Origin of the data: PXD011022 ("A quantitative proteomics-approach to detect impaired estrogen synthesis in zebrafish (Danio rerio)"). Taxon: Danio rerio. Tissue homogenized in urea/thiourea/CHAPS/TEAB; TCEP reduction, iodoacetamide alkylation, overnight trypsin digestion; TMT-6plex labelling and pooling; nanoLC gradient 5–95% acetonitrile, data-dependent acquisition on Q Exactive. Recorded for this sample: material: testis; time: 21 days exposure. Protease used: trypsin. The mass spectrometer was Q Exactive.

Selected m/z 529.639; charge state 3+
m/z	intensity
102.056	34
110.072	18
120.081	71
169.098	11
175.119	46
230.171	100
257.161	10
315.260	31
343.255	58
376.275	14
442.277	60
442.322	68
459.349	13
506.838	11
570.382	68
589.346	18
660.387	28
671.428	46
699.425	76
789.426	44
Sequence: (+229.16)-IVQEVEAFPAVR - secure
Chemical formula: C70[13C]4H120N17[15N]O20
Calculated monoisotopic mass: 1585.9031 Da
Explained intensity: 93%
Backbone bonds with an ion: 9 of 11
Protein: Inositol-1-monophosphatase (impa1, Q6DGB2)
Residues: 262-273
Order not shown by the fragments: P9-V11
Labelled peaks:
whole tag	230.171
b4	699.425
imm F	120.081
b2	442.322
b3	570.382
y4	442.277
b1	343.255
y1	175.119
a4	671.428
y7	789.426
imm E	102.056
a1	315.260
y6	660.387
y5	589.346
internal PA	169.098
y2-NH3	257.161